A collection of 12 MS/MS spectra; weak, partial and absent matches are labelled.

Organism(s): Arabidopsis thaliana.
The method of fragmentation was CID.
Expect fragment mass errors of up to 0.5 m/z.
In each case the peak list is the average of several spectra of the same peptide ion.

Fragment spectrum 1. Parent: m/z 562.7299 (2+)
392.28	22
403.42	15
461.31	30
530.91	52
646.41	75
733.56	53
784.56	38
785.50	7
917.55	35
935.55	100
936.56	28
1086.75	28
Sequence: [Acetyl]-M[Oxidation]DSSGADLDR
Confidence: high
Molecular formula: C42H69N13O21S
Bond coverage: 4 of 9
What each peak is: 403.42 = y3; 646.41 = y6; 733.56 = y7; 935.55 = y9; 392.28 = b3; 461.31 = b4-H2O; 936.56 = y9 iso1

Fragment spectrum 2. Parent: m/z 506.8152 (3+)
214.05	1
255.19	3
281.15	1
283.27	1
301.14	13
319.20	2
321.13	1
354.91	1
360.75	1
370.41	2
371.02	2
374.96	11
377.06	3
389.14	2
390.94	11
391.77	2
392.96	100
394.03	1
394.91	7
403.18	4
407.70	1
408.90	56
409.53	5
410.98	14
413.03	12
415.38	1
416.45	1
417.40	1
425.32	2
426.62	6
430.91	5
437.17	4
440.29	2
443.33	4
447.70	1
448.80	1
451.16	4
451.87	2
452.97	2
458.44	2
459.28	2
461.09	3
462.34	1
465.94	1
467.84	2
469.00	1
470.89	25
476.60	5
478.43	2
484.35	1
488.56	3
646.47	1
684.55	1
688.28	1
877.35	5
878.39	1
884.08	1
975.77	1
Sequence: C[Carbamidomethyl]EC[Carbamidomethyl]C[Carbamidomethyl]GM[Oxidation]SEEC[Pyro-carbamidomethyl]TP
Confidence: low
What each peak is: 451.16 = b7++

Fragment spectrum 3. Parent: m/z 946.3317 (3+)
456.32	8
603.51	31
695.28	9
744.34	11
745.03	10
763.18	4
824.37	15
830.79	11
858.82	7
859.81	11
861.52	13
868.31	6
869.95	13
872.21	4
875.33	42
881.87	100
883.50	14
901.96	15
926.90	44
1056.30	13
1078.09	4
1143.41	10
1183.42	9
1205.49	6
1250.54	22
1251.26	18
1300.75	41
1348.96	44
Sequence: [Dimethyl]-IFSDVYADS[Phospho]EDS[Phospho]DGDDM[Oxidation]DAESHGR
Confidence: very low
Next best: [Dimethyl]-IFS[Phospho]DVYADSEDS[Phospho]DGDDM[Oxidation]DAESHGR [very low]; [Dimethyl]-IFS[Phospho]DVY[Phospho]ADSEDSDGDDM[Oxidation]DAESHGR [very low]
The peaks do not settle the modification site.
What each peak is, assuming the first: 456.32 = y4; 1205.49 = y11; 603.51 = y11++; 744.34 = y13++; 824.37 = b7; 695.28 = y13-H3PO4++; 1078.09 = b19-H3PO4++

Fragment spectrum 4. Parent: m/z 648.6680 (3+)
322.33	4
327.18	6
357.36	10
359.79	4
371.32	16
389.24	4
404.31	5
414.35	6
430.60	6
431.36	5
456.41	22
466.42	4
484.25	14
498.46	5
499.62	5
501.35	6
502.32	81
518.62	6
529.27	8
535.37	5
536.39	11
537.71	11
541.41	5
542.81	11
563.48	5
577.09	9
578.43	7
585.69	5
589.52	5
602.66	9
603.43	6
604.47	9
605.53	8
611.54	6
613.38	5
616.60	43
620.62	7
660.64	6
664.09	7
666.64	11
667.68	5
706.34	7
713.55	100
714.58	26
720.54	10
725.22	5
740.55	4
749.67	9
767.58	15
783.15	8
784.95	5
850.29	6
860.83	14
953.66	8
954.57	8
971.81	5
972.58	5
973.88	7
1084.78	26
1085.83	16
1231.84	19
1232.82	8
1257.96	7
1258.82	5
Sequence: LLDDPNVGM[Oxidation]LFPADAIAR
Confidence: moderate
Next best: LLDDPNVGM[Oxidation]IFPADAIAR [very low]
The I/L forms fit the peaks equally well.
What each peak is, assuming the first: 430.60 = y4; 616.60 = y6; 713.55 = y7; 357.36 = y7++; 860.83 = y8; 973.88 = y9; 589.52 = y11++; 767.58 = b7; 971.81 = b9; 1084.78 = b10; 542.81 = b10++; 1231.84 = b11; 850.29 = b16++; 536.39 = b5-H2O; 953.66 = b9-H2O; 714.58 = y7 iso1; 1085.83 = b10 iso1; 1232.82 = b11 iso1

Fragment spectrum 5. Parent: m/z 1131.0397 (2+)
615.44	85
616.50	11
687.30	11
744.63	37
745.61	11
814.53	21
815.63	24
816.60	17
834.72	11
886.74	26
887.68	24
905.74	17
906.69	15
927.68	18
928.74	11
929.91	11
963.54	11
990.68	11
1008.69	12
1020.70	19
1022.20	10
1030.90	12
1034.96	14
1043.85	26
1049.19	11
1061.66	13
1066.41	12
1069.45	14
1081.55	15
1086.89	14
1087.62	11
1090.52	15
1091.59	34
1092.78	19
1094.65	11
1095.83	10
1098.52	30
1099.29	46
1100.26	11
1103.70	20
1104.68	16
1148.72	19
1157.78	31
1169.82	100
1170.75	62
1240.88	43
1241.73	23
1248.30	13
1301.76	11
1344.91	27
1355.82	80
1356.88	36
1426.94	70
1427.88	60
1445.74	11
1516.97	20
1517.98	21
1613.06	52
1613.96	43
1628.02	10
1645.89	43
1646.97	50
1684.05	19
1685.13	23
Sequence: FTSQ[Deamidated]LAWADAGPEAAEPEITR
Confidence: very high
Molecular formula: C100H149N25O35
Bond coverage: 10 of 20
What each peak is: 615.44 = y5; 744.63 = y6; 815.63 = y7; 886.74 = y8; 1169.82 = y11; 1240.88 = y12; 1355.82 = y13; 1426.94 = y14; 1613.06 = y15; 1684.05 = y16; 906.69 = b8; 1517.98 = b15; 1646.97 = b16; 616.50 = y5 iso1; 745.61 = y6 iso1; 1170.75 = y11 iso1; 1241.73 = y12 iso1; 1356.88 = y13 iso1; 1427.88 = y14 iso1; 1613.96 = y15 iso1; 1685.13 = y16 iso1

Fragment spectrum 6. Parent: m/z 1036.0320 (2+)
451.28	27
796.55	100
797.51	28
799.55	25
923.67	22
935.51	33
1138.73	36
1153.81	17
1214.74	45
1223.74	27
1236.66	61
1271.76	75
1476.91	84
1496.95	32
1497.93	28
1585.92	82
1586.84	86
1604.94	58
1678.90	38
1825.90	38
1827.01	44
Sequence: Q[Gln->pyro-Glu]NLAGQHSDVLENLTPPVR
Confidence: low
What each peak is: 796.55 = y7; 1476.91 = y13; 1604.94 = y14; 923.67 = y17++; 451.28 = y4-NH3; 1585.92 = b15-H2O; 797.51 = y7 iso1; 1586.84 = b15-H2O iso1

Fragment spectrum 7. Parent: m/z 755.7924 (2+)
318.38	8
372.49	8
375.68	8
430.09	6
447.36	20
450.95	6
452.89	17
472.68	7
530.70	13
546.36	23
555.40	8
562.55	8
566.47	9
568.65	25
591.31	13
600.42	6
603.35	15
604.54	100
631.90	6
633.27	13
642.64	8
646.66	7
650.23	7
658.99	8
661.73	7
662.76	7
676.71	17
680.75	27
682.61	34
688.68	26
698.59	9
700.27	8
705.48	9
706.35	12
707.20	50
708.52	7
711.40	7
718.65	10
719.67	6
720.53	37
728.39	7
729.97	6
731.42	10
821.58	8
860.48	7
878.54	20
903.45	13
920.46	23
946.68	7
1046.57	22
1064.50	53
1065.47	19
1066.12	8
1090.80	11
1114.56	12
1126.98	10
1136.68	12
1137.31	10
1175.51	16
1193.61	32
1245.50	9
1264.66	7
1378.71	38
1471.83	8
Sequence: SASESEDGDSVEANN
Confidence: very high
Molecular formula: C56H87N17O32
Bond coverage: 9 of 14
What each peak is: 318.38 = y3; 447.36 = y4; 546.36 = y5; 633.27 = y6; 920.46 = y9; 1136.68 = y11; 591.31 = b6; 706.35 = b7; 878.54 = b9; 1064.50 = b11; 1193.61 = b12; 1264.66 = b13; 1378.71 = b14; 731.42 = y7-NH3; 903.45 = y9-NH3; 860.48 = b9-H2O; 1046.57 = b11-H2O; 1175.51 = b12-H2O; 1065.47 = b11 iso1

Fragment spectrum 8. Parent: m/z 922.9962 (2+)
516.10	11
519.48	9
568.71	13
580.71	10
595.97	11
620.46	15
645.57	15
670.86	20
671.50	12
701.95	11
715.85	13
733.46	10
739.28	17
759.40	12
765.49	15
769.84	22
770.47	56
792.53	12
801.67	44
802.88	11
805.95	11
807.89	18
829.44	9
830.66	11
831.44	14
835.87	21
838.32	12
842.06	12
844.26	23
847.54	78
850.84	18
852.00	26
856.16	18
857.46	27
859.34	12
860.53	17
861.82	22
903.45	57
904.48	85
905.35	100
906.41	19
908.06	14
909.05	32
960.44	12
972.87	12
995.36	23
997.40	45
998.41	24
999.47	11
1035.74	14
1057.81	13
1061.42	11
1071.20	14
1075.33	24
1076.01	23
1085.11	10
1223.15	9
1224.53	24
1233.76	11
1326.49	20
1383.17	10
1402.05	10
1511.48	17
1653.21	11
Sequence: [Acetyl]-SLLSDLVN[Deamidated]LNLTDATGK[Dimethyl]
Confidence: very high
Molecular formula: C80H137N19O30
Bond coverage: 9 of 16
What each peak is: 519.48 = y5; 620.46 = y6; 733.46 = y7; 847.54 = y8; 960.44 = y9; 1075.33 = y10; 701.95 = y13++; 801.67 = y15++; 671.50 = b6; 770.47 = b7; 1326.49 = b12; 829.44 = y8-H2O

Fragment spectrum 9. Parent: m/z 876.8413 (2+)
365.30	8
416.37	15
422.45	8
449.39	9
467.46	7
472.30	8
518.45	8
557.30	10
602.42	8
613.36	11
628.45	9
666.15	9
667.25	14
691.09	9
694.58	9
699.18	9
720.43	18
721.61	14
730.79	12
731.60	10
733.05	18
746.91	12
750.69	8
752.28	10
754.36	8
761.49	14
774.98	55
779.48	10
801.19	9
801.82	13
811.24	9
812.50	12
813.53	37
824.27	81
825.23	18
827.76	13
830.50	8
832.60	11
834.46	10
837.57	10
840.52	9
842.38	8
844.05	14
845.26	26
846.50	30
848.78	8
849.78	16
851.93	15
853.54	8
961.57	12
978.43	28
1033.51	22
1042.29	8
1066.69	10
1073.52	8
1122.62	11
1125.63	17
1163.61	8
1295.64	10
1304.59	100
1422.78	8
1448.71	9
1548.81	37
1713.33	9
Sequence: SENPEAM[Oxidation]EEDGVDEVS
Confidence: very high
Molecular formula: C68H105N17O35S
Bond coverage: 7 of 15
What each peak is: 449.39 = y4; 720.43 = y7; 978.43 = y9; 1125.63 = y10; 1422.78 = y13; 557.30 = b5; 628.45 = b6; 1033.51 = b9; 1304.59 = b12; 1548.81 = b14

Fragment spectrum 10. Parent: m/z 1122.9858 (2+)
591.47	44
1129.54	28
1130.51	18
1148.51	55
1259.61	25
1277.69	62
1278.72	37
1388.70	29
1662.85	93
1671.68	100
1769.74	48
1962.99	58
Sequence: [Dimethyl]-K[Dimethyl]GEDS[Phospho]SVEEEGEIEDAETK[Dimethyl]
Confidence: low
Next best: [Dimethyl]-K[Dimethyl]GEDSS[Phospho]VEEEGEIEDAETK[Dimethyl] [very low]
The peaks do not settle the modification site.
What each peak is, assuming the first: 591.47 = y5; 1148.51 = y10; 1277.69 = y11; 1769.74 = b15; 1259.61 = y11-H2O; 1388.70 = y12-H2O; 1962.99 = y18-H3PO4; 1671.68 = b15-H3PO4; 1278.72 = y11 iso1

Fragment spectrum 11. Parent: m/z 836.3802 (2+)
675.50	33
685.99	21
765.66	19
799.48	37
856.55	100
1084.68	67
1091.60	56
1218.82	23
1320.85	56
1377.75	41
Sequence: SSANVEDLAGM[Oxidation]SAAGLY
Confidence: high
Molecular formula: C69H110N18O28S
Bond coverage: 5 of 16
What each peak is: 856.55 = y9; 1084.68 = y11; 1091.60 = b11; 1320.85 = b14; 1377.75 = b15; 799.48 = b8-NH3; 675.50 = a7

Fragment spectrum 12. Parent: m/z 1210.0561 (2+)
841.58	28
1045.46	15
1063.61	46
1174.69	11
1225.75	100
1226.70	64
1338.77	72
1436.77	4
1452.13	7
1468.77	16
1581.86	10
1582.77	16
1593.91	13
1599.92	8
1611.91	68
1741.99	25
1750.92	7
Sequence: QDISSFEGSEIYNQ[Deamidated]ADAAGFIR
Confidence: very low
Next best: QDISSFEGSEIYN[Deamidated]QADAAGFIR [very low]; Q[Deamidated]DISSFEGSEIYNQADAAGFIR [very low]
The peaks do not settle the modification site.
What each peak is, assuming the first: 1063.61 = y10; 1226.70 = y11; 1468.77 = y13; 1741.99 = y16; 1599.92 = b14; 1045.46 = y10-H2O; 1338.77 = b12-H2O; 1581.86 = b14-H2O; 1582.77 = b14-NH3